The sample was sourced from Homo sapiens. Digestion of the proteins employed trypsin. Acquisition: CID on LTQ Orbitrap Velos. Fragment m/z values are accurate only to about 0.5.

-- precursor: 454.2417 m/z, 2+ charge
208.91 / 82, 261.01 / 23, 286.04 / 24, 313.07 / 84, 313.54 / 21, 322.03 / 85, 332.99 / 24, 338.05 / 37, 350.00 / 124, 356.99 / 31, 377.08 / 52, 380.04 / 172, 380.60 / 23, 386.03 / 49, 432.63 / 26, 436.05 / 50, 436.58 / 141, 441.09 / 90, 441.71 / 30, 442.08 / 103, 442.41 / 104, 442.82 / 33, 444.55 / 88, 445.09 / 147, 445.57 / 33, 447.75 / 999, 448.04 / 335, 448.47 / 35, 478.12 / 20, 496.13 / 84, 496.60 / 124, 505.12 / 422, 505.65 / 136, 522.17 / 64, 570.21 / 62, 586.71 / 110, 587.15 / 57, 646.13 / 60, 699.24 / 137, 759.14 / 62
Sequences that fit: unknown